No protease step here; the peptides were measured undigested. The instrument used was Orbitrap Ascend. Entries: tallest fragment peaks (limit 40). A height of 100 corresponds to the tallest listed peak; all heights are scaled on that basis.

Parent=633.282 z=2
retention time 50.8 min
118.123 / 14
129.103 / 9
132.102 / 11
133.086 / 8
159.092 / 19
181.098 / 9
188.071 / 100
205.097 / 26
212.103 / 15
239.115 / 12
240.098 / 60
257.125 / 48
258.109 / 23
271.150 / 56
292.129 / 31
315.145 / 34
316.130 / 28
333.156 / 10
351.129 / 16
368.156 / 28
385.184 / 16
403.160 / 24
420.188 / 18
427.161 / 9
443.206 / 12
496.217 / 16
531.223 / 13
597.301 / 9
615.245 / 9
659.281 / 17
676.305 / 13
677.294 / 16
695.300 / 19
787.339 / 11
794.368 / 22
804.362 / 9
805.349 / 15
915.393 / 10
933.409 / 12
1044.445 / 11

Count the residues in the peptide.
Peptide length = 9 residues.

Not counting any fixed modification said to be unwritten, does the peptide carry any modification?
Negative.

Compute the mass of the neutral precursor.
1264.549 Da, found by subtracting 1.00728 from the m/z and multiplying the difference by 2.

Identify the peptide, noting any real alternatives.
EQYQQQQQW 99%

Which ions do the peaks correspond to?
Imm-W 159.092 | y1 205.097 | b2-H2O 240.098 | b2 258.109 | y2-H2O 315.145 | y2-NH3 316.130 | y2 333.156 | internal QQQ 385.184 | b3-H2O 403.160 | internal QYQ 420.188 | y3-H2O 443.206 | b4-H2O 531.223 | b5-H2O 659.281 | b5 677.294 | b6-H2O 787.339 | b6 805.349 | b7-H2O 915.393 | b7 933.409 | b8-NH3 1044.445

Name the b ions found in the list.
b2, b5, b6 and b7.

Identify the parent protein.
Heterogeneous nuclear ribonucleoprotein D0 (HNRNPD, Q14103), residues 261 to 269.

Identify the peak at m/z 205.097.
The peak at m/z 205.097 comes from y1, that is, the last residue (W), charge 1+.